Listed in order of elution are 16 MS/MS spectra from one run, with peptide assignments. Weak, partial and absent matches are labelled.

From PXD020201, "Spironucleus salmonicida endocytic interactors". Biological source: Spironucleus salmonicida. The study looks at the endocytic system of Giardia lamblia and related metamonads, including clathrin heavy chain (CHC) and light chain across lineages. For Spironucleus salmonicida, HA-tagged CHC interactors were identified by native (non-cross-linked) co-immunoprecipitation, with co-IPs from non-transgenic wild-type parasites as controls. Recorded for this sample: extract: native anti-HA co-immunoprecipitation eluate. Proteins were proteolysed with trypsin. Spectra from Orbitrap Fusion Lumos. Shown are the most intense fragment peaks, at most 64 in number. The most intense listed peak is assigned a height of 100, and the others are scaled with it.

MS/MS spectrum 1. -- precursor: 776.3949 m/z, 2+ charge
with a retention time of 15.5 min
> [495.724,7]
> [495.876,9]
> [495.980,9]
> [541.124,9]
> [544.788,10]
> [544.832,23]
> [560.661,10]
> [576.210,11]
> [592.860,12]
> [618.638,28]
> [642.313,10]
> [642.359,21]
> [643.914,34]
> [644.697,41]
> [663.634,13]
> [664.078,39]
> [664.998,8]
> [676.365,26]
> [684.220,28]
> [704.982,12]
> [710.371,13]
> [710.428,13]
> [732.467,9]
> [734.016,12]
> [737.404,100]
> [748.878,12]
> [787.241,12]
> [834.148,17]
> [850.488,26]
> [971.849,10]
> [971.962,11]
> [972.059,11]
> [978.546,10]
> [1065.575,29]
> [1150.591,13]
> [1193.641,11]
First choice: ETQQSQIPQTHVR (very likely, 90%)
Mods: none
Identified fragments:
737.404,y6
850.488,y7
978.546,y8
1065.575,y9
1193.641,y10

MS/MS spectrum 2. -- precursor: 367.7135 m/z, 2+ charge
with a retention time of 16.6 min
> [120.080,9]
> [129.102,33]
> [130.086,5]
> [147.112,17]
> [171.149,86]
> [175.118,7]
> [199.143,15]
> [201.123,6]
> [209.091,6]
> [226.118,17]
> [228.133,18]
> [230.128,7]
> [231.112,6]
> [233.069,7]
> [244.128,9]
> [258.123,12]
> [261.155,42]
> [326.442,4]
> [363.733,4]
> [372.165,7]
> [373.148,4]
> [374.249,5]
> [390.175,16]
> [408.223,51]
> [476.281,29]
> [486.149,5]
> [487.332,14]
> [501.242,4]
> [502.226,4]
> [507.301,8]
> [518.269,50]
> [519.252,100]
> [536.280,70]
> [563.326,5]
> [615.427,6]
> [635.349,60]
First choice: none found

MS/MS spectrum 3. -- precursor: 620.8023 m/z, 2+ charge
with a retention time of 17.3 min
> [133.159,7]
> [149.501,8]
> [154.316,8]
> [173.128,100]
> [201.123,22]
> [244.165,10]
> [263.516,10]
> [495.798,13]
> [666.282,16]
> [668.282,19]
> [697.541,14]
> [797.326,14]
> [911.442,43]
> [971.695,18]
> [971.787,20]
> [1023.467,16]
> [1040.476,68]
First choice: TVEDVNAHMPK (very likely, 90%)
Mods: none
Identified fragments:
173.128,a2
201.123,b2
244.165,y2
911.442,y8
1023.467,y9-17
1040.476,y9

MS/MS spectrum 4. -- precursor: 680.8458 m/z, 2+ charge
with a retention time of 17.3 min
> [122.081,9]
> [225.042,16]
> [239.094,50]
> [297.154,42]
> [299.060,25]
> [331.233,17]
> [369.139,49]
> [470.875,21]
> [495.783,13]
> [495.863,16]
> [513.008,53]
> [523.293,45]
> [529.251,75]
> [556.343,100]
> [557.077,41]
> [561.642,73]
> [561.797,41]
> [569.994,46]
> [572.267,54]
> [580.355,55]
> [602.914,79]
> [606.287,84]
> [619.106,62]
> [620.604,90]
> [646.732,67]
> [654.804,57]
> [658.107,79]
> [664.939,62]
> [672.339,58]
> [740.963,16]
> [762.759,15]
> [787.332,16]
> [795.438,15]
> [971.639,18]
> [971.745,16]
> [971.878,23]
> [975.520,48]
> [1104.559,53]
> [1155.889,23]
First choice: QQEYQQPQALK (very likely, 85%); anything else (long shot, 15%)
Mods: none
Identified fragments:
297.154,int(PQA)
331.233,y3
369.139,b3-17
556.343,y5
672.339,p-17^2
787.332,b6-18
795.438,y7-17
975.520,y8
1104.559,y9

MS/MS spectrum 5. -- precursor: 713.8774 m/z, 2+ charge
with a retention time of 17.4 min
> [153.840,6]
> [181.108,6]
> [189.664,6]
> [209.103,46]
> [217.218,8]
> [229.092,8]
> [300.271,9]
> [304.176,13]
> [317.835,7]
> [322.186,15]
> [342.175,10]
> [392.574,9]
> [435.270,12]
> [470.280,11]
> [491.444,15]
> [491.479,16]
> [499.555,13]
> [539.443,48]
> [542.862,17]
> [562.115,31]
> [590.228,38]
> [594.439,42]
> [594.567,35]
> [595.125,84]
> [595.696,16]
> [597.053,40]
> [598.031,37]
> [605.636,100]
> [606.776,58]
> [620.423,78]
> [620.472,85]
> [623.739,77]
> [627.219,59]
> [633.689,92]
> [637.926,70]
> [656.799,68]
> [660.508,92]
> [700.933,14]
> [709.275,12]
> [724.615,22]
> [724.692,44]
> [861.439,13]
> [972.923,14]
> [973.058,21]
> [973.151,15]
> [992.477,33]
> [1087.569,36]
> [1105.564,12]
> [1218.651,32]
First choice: HAIIMSNSQQAVK (very likely, 90%)
Mods: none
Identified fragments:
181.108,a2
209.103,b2
304.176,b3-18
322.186,b3
435.270,b4
861.439,y8
992.477,y9
1105.564,y10
1218.651,y11

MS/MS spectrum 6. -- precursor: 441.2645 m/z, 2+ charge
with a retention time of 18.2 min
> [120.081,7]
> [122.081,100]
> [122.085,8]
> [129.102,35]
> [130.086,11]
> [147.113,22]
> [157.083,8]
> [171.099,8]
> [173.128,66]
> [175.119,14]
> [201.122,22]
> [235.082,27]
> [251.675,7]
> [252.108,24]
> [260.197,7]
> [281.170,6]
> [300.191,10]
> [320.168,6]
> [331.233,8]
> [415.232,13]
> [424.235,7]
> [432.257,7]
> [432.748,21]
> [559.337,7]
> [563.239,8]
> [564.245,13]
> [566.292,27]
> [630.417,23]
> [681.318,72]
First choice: NHSIVALK (very likely, 85%); anything else (long shot, 15%)
Mods: none
Identified fragments:
129.102,y1-18
130.086,y1-17
147.113,y1
235.082,b2-17
252.108,b2
260.197,y2
300.191,int(SIV)
331.233,y3
432.257,p-18^2
432.748,p-17^2
630.417,y6

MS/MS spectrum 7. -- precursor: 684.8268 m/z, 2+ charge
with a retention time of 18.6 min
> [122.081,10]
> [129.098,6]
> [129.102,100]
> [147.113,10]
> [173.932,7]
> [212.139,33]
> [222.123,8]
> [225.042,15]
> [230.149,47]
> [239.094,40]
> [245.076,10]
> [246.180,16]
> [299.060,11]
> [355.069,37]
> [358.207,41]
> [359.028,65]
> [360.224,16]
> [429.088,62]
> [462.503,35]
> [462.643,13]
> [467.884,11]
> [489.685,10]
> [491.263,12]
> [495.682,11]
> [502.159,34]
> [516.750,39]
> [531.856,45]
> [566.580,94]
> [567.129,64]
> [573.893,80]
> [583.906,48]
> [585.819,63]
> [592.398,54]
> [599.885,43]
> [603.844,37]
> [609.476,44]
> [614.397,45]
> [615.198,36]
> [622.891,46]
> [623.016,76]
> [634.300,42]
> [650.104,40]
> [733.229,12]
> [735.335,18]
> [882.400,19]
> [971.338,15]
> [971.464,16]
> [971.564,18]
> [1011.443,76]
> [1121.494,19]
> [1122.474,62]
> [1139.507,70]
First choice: TKQEFDEMNVK (near certain, 99%)
Mods: none
Identified fragments:
129.102,y1-18
147.113,y1
212.139,b2-18
230.149,b2
246.180,y2
358.207,b3
360.224,y3
491.263,y4
634.300,y10^2
735.335,y6
882.400,y7
1011.443,y8
1121.494,y9-18
1122.474,y9-17
1139.507,y9

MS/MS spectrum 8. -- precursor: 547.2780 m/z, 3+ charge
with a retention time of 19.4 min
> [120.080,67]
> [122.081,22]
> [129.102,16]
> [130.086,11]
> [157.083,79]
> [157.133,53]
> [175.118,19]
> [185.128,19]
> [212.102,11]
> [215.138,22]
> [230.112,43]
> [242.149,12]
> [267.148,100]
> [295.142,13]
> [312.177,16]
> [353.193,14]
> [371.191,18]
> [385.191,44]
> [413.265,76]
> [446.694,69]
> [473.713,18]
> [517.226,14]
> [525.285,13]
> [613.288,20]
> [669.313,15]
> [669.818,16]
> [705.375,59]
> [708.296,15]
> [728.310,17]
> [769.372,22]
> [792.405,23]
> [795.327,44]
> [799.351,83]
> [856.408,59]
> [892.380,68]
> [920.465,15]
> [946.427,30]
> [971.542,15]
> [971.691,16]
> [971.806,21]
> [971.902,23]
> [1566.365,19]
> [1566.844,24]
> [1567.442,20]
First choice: ALTQELQSPM(+15.99)NVHR (very likely, 90%)
Mods: oxidation on M10
Identified fragments:
157.133,a2
175.118,y1
185.128,b2
312.177,y2
353.193,y6-64^2
385.191,y6^2
525.285,y4
669.313,y11-17^2
669.818,y11-17^2 M+1
705.375,y6-64
769.372,y6
792.405,y7-64
856.408,y7
920.465,y8-64

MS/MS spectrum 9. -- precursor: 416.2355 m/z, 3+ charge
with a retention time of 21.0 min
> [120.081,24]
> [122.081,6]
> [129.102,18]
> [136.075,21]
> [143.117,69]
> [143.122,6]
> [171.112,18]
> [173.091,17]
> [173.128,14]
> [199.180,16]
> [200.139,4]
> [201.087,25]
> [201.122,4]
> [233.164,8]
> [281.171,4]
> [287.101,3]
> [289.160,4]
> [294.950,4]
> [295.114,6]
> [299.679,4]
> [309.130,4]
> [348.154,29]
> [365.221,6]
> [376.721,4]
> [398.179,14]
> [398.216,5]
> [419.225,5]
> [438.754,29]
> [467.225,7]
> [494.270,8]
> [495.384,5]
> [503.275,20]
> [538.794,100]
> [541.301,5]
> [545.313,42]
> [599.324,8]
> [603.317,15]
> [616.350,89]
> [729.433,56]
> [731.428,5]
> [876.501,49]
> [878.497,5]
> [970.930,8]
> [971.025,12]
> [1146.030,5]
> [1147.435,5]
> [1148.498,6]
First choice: AVAEFLAKQNR (near certain, 99%)
Mods: none
Identified fragments:
120.081,immonium F
143.117,a2
171.112,b2
173.091,int(AE-28)
200.139,int(AK)
201.087,int(AE)
289.160,y2
348.154,int(AEF)
365.221,y6^2
438.754,y7^2
494.270,y8-18^2
503.275,y8^2
538.794,y9^2
545.313,y4
599.324,y5-17
616.350,y5
729.433,y6
876.501,y7

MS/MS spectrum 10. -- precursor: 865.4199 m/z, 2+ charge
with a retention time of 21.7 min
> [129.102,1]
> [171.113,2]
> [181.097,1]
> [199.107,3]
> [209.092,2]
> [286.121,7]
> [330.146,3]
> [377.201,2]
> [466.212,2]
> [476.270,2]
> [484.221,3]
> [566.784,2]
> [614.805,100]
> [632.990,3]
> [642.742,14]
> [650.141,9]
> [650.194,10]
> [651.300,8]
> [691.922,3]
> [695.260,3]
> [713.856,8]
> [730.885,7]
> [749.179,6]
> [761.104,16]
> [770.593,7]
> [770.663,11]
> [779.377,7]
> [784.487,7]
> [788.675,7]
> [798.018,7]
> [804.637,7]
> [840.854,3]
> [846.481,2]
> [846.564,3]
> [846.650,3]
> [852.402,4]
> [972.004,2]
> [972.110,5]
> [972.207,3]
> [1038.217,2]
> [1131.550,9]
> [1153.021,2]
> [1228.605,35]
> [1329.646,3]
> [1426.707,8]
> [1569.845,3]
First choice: ATMPTPPSENVEVTEK (very likely, 90%)
Mods: none
Identified fragments:
129.102,y1-18
171.113,int(PT-28)
181.097,int(PT-18)
199.107,int(PT)
286.121,b3-18
330.146,int(TMP)
377.201,y3
476.270,y4
484.221,b5-18
614.805,y11^2
713.856,y13^2
779.377,y14^2
1131.550,y10
1228.605,y11
1329.646,y12
1426.707,y13

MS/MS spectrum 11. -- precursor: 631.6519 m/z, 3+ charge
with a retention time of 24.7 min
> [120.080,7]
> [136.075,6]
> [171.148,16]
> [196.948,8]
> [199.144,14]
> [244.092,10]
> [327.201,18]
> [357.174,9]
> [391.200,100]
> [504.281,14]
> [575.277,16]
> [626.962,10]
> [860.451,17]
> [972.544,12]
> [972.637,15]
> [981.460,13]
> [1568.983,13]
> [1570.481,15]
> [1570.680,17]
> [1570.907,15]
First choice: VVFTQDQSQDLQIPM(+15.99)K (very likely, 90%)
Mods: oxidation on M15
Identified fragments:
120.080,immonium F
171.148,a2
199.144,b2
244.092,int(QD)
327.201,y3-64
357.174,int(QDL)
391.200,y3
504.281,y4
860.451,y7

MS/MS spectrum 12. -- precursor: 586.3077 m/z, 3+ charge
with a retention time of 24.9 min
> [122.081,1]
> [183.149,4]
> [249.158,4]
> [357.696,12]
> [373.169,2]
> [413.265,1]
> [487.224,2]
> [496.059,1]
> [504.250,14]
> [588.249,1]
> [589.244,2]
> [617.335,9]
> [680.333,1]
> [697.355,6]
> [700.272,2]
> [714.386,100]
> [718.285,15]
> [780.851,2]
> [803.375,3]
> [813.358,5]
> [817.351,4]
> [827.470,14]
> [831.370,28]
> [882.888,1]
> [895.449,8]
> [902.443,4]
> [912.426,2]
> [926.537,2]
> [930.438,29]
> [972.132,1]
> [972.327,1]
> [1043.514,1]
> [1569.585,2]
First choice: DKESEEIVIPINNTR (near certain, 99%)
Mods: none
Identified fragments:
357.696,y6^2
373.169,b3
487.224,y4-17
504.250,y4
589.244,b5
617.335,y5
697.355,y6-17
700.272,b6-18
714.386,y6
718.285,b6
803.375,a7
813.358,b7-18
827.470,y7
831.370,b7
902.443,a8
912.426,b8-18
926.537,y8
930.438,b8
1043.514,b9

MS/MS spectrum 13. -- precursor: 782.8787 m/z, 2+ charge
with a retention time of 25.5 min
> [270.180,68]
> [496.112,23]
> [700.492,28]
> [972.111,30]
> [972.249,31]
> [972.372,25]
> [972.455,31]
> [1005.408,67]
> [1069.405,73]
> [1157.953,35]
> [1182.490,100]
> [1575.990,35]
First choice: GVLLLDDDM(+15.99)QQSSK (toss-up, 60%); anything else (toss-up, 40%)
Identified fragments:
270.180,b3
1005.408,y9-64
1069.405,y9
1182.490,y10

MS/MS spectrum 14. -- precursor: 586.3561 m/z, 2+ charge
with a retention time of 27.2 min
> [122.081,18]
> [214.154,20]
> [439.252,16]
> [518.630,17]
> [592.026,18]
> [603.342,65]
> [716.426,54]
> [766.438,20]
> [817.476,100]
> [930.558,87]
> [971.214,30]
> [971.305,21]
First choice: QLLTLTNQLK (very likely, 90%)
Mods: none
Identified fragments:
214.154,a2
439.252,b4-17
603.342,y5
716.426,y6
766.438,b7-18
817.476,y7
930.558,y8

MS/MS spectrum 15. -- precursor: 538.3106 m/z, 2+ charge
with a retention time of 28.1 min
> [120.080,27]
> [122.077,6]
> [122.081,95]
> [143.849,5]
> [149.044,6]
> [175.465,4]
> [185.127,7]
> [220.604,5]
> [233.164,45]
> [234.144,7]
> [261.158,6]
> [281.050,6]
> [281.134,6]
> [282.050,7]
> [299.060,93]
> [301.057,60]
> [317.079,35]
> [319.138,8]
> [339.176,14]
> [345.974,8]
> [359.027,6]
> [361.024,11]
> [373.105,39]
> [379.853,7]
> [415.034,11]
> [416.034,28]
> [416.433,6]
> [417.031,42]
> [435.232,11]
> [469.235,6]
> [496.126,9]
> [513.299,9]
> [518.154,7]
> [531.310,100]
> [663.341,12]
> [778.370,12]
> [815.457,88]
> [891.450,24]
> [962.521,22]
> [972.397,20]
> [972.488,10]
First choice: LFGNIPSLSK (likely, 70%); anything else (long shot, 30%)
Identified fragments:
120.080,immonium F
233.164,a2
234.144,y2
261.158,b2
319.138,int(FGN)
513.299,y5-18
531.310,y5
815.457,y8
962.521,y9
Likely interfering peptide: AIIDLDYPR, 2+, precursor 538.29. Ions: b2 185.127, y3 435.232, y5 663.341, y6 778.370, y7 891.450

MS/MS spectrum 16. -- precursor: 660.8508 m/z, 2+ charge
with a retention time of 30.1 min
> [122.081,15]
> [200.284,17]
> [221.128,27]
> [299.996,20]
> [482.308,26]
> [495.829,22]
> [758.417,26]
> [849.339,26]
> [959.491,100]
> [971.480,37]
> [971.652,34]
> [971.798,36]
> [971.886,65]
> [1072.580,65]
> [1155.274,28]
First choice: TFISNFEPIPR (very likely, 90%)
Mods: none
Identified fragments:
221.128,a2
482.308,y4
758.417,y6
959.491,y8
1072.580,y9